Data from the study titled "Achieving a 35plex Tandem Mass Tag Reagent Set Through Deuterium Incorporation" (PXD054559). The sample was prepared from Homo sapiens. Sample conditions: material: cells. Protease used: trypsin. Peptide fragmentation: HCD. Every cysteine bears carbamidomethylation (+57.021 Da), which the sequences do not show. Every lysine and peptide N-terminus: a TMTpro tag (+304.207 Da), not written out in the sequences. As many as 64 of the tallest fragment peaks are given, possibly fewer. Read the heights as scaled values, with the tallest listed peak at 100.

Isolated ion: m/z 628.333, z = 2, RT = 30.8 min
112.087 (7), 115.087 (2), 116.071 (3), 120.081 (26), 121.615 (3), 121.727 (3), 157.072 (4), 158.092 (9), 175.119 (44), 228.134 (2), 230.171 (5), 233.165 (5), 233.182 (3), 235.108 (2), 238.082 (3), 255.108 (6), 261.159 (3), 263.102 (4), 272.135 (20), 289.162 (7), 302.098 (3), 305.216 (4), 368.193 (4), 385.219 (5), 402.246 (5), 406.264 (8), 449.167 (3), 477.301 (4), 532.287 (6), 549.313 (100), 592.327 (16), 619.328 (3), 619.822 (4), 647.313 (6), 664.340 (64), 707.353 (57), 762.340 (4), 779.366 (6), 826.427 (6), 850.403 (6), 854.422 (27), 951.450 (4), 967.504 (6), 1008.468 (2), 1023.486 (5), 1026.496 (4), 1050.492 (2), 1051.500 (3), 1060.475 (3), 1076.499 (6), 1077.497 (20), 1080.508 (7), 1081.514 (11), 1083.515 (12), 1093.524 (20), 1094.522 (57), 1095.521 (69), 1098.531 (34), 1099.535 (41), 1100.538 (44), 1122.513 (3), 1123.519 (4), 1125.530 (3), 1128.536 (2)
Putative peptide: TADDFLNR (99%)
PTMs: only the fixed ones
Formula: C48[13C]7H87N13[15N]2O18
Share of listed intensity explained: 55%
Bond coverage: 7 of 7
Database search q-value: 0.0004
From protein: Cyclin-H (CCNH, P51946)
Position in protein: 190-197
Protein's organism: Homo sapiens
Precursor neutral mass: 1254.651 Da
Residues whose order the peaks leave open: none
Peaks accounted for:
112.087 7 immonium R-NH3
115.087 2 ?
116.071 3 ?
120.081 26 immonium F
121.615 3 ?
121.727 3 ?
157.072 4 ?
158.092 9 y1-NH3
175.119 44 y1
228.134 2 internal LN
230.171 5 ?
233.165 5 internal FL-CO
233.182 3 ?
235.108 2 internal DF-CO
238.082 3 ?
255.108 6 ?
261.159 3 internal FL
263.102 4 internal DF
272.135 20 y2-NH3
289.162 7 y2
302.098 3 internal ADD
305.216 4 intact tag
368.193 4 ?
385.219 5 y3-NH3
402.246 5 y3
406.264 8 b1
449.167 3 internal ADDF
477.301 4 b2
532.287 6 y4-NH3
549.313 100 y4
592.327 16 b3
619.328 3 p-H2O++
619.822 4 p-NH3++
647.313 6 y5-NH3
664.340 64 y5
707.353 57 b4
762.340 4 y6-NH3
779.366 6 y6
826.427 6 a5
850.403 6 y7
854.422 27 b5
951.450 4 ?
967.504 6 b6
1008.468 2 ?
1023.486 5 ?
1026.496 4 ?
1050.492 2 ?
1051.500 3 ?
1060.475 3 ?
1076.499 6 ?
1077.497 20 ?
1080.508 7 ?
1081.514 11 ?
1083.515 12 ?
1093.524 20 ?
1094.522 57 ?
1095.521 69 ?
1098.531 34 ?
1099.535 41 ?
1100.538 44 ?
1122.513 3 ?
1123.519 4 ?
1125.530 3 ?
1128.536 2 ?